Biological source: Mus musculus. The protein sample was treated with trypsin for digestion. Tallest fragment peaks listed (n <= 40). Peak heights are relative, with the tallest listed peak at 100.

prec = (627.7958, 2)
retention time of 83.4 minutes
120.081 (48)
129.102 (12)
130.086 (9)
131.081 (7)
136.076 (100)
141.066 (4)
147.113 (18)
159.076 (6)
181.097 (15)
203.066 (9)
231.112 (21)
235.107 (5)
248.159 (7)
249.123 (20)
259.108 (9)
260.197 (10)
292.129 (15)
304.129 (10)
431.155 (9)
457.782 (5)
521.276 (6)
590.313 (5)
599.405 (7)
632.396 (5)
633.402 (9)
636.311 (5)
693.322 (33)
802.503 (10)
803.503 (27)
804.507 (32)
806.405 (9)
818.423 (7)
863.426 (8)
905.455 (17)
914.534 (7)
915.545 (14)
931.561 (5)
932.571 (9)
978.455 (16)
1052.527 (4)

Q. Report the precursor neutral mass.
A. In daltons, 1253.577, from (m/z − 1.00728) × 2.

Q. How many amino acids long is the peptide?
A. 11 residues in total.

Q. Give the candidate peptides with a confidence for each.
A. SDFSDLEQSVK [probable]

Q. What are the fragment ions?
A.
| m/z | ion |
|---|---|
| 147.113 | y1 |
| 590.313 | y5 |
| 818.423 | y7 |
| 905.455 | y8 |
| 1052.527 | y9 |
| 203.066 | b2 |
| 129.102 | y1-H2O |
| 130.086 | y1-NH3 |
| 120.081 | F immonium |

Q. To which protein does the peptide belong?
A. Semaphorin-4D (Sema4d, O09126), residues 779 to 789.

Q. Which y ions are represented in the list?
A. y1, y5, y7, y8 and y9.